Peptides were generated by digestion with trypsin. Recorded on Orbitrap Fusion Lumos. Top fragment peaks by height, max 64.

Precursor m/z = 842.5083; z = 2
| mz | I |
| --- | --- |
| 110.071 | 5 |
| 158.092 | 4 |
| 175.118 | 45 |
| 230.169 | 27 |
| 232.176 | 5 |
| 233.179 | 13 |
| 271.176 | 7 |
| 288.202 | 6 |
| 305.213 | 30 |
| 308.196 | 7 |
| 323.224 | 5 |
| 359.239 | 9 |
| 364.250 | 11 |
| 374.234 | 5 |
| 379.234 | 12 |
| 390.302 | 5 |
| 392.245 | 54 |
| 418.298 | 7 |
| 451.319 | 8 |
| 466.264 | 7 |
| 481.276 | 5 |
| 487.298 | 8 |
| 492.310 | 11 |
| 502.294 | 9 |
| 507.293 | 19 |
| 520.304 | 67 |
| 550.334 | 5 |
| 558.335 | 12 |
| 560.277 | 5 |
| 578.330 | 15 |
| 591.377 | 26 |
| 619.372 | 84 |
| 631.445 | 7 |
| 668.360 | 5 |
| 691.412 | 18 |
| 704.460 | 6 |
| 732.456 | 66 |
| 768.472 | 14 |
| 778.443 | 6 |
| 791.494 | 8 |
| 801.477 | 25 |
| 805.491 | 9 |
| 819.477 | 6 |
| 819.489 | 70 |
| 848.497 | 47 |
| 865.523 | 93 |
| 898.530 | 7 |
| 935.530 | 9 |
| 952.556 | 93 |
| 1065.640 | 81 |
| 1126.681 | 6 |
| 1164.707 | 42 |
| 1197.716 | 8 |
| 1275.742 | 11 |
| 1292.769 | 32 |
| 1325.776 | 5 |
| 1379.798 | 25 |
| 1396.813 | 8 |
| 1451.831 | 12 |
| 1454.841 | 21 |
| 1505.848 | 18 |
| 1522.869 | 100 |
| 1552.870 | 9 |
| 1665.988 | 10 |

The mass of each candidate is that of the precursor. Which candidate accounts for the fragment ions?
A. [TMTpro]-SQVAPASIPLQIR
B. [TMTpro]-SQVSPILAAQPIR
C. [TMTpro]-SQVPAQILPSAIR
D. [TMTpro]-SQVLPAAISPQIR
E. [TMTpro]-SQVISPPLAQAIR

[TMTpro]-SQVISPPLAQAIR, labeled E. b and y ions that find a matching peak: 9 for A, 10 for B, 11 for C, 11 for D and 20 for E.

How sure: 0.99
Peak assignments: 175.118 (y(1)), 288.202 (y(2)), 359.239 (y(3)), 487.298 (y(4)), 558.335 (y(5)), 768.472 (y(7)), 865.523 (y(8)), 952.556 (y(9)), 1065.640 (y(10)), 1164.707 (y(11)), 1292.769 (y(12)), 392.245 (b(1)), 520.304 (b(2)), 619.372 (b(3)), 732.456 (b(4)), 819.489 (b(5)), 1126.681 (b(8)), 1197.716 (b(9)), 1325.776 (b(10)), 1396.813 (b(11)), 158.092 (y(1)-NH3), 271.176 (y(2)-NH3), 848.497 (y(8)-NH3), 935.530 (y(9)-NH3), 1275.742 (y(12)-NH3), 502.294 (b(2)-H2O), 801.477 (b(5)-H2O), 898.530 (b(6)-H2O), 364.250 (a(1)), 492.310 (a(2)), 591.377 (a(3)), 704.460 (a(4)), 791.494 (a(5)), 308.196 (internal-PPL), 379.234 (internal-PPLA), 481.276 (internal-PLAQA), 507.293 (internal-PPLAQ), 578.330 (internal-PPLAQA), 305.213 (whole tag)